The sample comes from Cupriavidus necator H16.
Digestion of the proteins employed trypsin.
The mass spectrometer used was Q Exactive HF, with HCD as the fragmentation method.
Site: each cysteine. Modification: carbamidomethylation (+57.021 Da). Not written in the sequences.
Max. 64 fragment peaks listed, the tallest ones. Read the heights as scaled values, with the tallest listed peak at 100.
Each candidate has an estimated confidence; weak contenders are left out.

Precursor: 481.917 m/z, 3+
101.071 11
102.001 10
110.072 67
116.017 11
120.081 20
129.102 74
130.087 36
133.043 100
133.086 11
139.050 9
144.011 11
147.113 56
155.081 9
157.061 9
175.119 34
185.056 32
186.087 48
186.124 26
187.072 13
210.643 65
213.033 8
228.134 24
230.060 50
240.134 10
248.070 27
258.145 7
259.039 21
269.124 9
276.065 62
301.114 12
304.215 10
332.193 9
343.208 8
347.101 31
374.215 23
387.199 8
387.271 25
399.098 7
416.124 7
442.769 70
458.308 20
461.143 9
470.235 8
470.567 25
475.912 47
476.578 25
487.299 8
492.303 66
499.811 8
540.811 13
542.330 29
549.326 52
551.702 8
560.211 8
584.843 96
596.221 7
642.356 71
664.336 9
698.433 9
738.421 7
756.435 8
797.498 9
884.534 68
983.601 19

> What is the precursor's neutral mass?
1442.729 Da, found by subtracting 1.00728 from the m/z and multiplying the difference by 3.

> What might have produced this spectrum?
CDANVSVRPLGQK
ID confidence: 0.99

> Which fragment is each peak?
147.113 = y1; 332.193 = y3; 542.330 = y5; 698.433 = y6; 797.498 = y7; 884.534 = y8; 442.769 = y8(2+); 983.601 = y9; 492.303 = y9(2+); 549.326 = y10(2+); 584.843 = y11(2+); 642.356 = y12(2+); 276.065 = b2; 347.101 = b3; 461.143 = b4; 560.211 = b5; 129.102 = y1-H2O; 130.087 = y1-NH3; 258.145 = y2-NH3; 540.811 = y10-NH3(2+); 133.043 = a1; 248.070 = a2; 475.912 = precursor-H2O(3+); 186.087 = int AN; 187.072 = int DA; 301.114 = int DAN; 343.208 = int SVR; 101.071 = Imm-Q

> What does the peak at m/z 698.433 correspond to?
m/z: 698.433 | Ion: y6 | Description: the last 6 residues (RPLGQK), charge 1+

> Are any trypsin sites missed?
Zero missed sites.

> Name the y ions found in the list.
y1, y3, y5, y6, y7, y8, y9, y10, y11 and y12.